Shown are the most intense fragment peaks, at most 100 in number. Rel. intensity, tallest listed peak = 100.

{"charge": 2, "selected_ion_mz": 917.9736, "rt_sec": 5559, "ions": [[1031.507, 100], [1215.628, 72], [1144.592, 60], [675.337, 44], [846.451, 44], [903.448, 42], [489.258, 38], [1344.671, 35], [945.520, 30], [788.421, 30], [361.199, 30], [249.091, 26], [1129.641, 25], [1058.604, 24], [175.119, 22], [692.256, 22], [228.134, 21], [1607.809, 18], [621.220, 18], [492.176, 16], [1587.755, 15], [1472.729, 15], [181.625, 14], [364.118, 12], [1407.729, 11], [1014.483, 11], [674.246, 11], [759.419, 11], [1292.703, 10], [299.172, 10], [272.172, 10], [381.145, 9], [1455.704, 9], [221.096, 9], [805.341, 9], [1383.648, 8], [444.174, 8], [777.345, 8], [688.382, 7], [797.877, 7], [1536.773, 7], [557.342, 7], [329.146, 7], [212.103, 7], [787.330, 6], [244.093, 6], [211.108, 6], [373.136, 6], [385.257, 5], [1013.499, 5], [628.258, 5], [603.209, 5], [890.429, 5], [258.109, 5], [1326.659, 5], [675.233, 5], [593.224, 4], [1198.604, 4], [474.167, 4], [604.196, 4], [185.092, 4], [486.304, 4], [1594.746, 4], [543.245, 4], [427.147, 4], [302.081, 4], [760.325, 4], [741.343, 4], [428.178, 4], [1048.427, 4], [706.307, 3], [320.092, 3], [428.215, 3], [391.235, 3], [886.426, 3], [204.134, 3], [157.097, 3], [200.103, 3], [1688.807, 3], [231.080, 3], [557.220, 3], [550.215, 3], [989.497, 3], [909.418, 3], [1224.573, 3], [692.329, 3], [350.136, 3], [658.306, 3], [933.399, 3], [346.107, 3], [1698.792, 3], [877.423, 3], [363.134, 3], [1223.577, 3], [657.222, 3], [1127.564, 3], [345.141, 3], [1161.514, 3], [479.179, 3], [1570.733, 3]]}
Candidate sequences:
#1 VQAEDYALVSAMATLPR 99%
Mods: none | Theoretical neutral mass: 1833.9295 Da | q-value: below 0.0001 | Species: Cricetulus griseus | Observed mass: 1833.933 Da | Order taken from the database: V1-Q2
Fragment assignments:
| m/z | ion |
|---|---|
| 846.451 | y8 |
| 945.520 | y9 |
| 1129.641 | y11 |
| 1058.604 | y10 |
| 175.119 | y1 |
| 228.134 | b2 |
| 1607.809 | y15 |
| 1407.729 | y13 |
| 759.419 | y7 |
| 1292.703 | y12 |
| 299.172 | b3 |
| 272.172 | y2 |
| 444.174 | int. QAED |
| 777.345 | b7 |
| 688.382 | y6 |
| 1536.773 | y14 |
| 557.342 | y5 |
| 329.146 | int. QAE |
| 211.108 | b2-17 |
| 385.257 | y3 |
| 890.429 | b8 |
| 486.304 | y4 |
| 543.245 | b5 |
| 706.307 | b6 |
| 428.215 | b4 |
| 989.497 | b9 |
| 350.136 | int. DYA |
| 479.179 | int. AEDY |
Likely co-fragmented peptide: M(ox)TDQEAIQDLWQWR, charge 2, m/z 918.43; its peaks: b2 249.091, y2 361.199, b3 364.118, y3 489.258, b4 492.176, b5 621.220, y4 675.337, b6 692.256, y5 788.421, b7 805.341, y6 903.448, b8 933.399, y7 1031.507, b9 1048.427, y8 1144.592, b10 1161.514, y9 1215.628, y10 1344.671, y11 1472.729, y12 1587.755, y13 1688.807

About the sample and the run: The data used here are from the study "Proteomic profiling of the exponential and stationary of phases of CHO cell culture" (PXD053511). The sample originates from Cricetulus griseus. Conditions of this sample: strain: CHO-K1GS (non-antibody producing); material: cell pellet; medium: CD FortiCHO with 4 mM L-glutamine; treatment: cycloheximide before harvest; dose: 100 µg/ml for 5 min; time: 96 h (exponential phase). Enzyme: trypsin. The fragmentation method was HCD, and the measurements were made on Orbitrap Eclipse.